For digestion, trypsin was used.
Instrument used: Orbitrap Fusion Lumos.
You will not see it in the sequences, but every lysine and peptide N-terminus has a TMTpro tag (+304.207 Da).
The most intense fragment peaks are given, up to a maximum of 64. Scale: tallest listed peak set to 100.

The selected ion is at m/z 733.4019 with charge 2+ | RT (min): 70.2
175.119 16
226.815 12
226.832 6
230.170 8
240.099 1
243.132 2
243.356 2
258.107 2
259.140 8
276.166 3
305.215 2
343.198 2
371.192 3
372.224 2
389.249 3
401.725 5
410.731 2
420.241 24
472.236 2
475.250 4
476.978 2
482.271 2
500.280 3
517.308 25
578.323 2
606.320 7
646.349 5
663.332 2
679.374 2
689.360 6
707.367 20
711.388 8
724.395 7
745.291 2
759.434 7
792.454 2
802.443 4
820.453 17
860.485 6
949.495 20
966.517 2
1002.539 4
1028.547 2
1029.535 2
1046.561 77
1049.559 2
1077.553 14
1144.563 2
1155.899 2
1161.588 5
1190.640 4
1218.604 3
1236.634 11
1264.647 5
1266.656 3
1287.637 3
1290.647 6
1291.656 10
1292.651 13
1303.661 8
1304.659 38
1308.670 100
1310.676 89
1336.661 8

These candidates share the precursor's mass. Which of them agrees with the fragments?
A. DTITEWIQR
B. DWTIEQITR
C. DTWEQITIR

B, i.e. DWTIEQITR. Ion types: b and y; matched: 3 for A, 15 for B and 7 for C.

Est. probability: 99%
Peak annotations: y_1 175.119 | internal EQ-H2O 240.099 | internal IE 243.132 | internal EQ 258.107 | y_2-NH3 259.140 | y_2 276.166 | whole tag 305.215 | internal QIT 343.198 | internal IEQ 371.192 | y_3-NH3 372.224 | y_3 389.249 | b_1 420.241 | internal TIEQ 472.236 | y_4-NH3 500.280 | y_4 517.308 | a_2 578.323 | b_2 606.320 | y_5 646.349 | a_3 679.374 | b_3-H2O 689.360 | b_3 707.367 | prec-H2O 2+ 724.395 | y_6 759.434 | a_4 792.454 | b_4-H2O 802.443 | b_4 820.453 | y_7 860.485 | b_5 949.495 | y_8-H2O 1028.547 | y_8-NH3 1029.535 | y_8 1046.561 | a_6 1049.559 | b_6 1077.553 | b_7 1190.640